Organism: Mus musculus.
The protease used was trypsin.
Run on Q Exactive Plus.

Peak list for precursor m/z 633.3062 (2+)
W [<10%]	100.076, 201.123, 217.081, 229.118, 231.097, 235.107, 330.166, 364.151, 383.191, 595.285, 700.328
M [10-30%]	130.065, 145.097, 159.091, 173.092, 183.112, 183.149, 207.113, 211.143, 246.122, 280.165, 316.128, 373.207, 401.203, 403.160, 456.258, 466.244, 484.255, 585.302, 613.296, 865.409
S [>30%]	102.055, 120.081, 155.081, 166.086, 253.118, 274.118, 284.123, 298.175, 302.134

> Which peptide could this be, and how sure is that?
{"ATEVPLSWESF": "99%"}

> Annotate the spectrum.
166.09 y1; 253.12 y2; 865.41 y7; 173.09 b2; 302.13 b3; 401.20 b4; 235.11 y2-H2O; 364.15 y3-H2O; 155.08 b2-H2O; 284.12 b3-H2O; 383.19 b4-H2O; 145.10 a2; 373.21 a4; 183.11 internal-LS-H2O; 183.15 internal-PL-CO; 201.12 internal-LS; 211.14 internal-PL; 217.08 internal-ES; 229.12 internal-EV; 231.10 internal-TE; 246.12 internal-SW-CO; 274.12 internal-SW; 280.17 internal-PLS-H2O; 298.18 internal-PLS; 316.13 internal-WE; 330.17 internal-TEV; 403.16 internal-SWE; 484.26 internal-PLSW; 613.30 internal-PLSWE; 700.33 internal-PLSWES; 102.06 immonium E; 120.08 immonium F; 159.09 immonium W

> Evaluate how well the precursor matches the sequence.
Calculated m/z: 633.3061; error: +0.2 ppm.

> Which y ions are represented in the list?
y1, y2 and y7.

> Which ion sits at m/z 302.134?
The m/z 302.134 peak is b3, meaning the first 3 residues (ATE), charge 1+.

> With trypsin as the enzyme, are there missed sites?
Zero missed sites.